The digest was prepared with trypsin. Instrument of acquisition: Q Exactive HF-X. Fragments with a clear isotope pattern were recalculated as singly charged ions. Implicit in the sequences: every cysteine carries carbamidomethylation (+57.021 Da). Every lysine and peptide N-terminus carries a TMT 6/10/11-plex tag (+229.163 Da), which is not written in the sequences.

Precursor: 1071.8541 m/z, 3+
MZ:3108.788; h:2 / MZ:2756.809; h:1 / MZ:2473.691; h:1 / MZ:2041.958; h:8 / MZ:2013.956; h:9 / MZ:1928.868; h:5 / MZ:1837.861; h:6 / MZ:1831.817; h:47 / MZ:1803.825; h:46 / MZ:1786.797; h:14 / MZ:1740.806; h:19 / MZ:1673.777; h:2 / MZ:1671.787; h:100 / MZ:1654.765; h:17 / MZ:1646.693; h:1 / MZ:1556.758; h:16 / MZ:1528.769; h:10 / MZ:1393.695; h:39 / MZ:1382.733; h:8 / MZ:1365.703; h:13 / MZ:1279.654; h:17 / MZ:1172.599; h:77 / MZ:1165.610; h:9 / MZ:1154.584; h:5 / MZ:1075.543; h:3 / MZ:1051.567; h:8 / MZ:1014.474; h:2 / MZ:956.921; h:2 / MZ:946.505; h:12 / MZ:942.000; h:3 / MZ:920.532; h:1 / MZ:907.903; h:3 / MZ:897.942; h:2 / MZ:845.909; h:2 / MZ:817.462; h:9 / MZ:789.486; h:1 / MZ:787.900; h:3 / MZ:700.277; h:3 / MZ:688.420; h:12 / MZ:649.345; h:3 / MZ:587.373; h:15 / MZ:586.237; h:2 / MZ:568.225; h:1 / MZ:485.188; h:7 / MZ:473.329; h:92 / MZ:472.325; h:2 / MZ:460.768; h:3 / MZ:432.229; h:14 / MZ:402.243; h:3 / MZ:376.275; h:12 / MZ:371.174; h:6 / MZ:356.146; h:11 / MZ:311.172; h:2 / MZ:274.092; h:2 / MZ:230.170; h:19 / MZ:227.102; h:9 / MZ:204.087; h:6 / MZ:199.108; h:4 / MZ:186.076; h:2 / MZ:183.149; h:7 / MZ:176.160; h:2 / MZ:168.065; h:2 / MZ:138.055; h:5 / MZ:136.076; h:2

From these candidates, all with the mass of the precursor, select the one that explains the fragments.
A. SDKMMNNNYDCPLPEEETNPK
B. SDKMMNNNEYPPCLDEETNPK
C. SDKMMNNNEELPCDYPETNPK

Answer: A, SDKMMNNNYDCPLPEEETNPK. The counts of b and y ions that match are 22 for A, 15 for B and 13 for C.

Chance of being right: 0.99
Marked peaks: 136.076 (Y immonium) | 199.108 (int(PE-CO)) | 227.102 (int(PE)) | 230.170 (tag ion) | 356.146 (int(PEE)) | 371.174 (int(CPL)) | 376.275 (y1) | 432.229 (b2) | 460.768 (b4++) | 473.329 (y2) | 485.188 (int(PEEE)) | 586.237 (int(PEEET)) | 587.373 (y3) | 688.420 (y4) | 700.277 (int(PEEETN)) | 789.486 (b3) | 817.462 (y5) | 907.903 (b11-NH3++) | 920.532 (b4) | 946.505 (y6) | 1051.567 (b5) | 1075.543 (y7) | 1154.584 (y8-H2O) | 1165.610 (b6) | 1172.599 (y8) | 1279.654 (b7) | 1365.703 (y10-NH3) | 1382.733 (y10) | 1393.695 (b8) | 1528.769 (a9) | 1556.758 (b9) | 1654.765 (b10-NH3) | 1671.787 (b10) | 1803.825 (y13-NH3) | 1831.817 (b11) | 1928.868 (b12) | 2013.956 (a13) | 2041.958 (b13)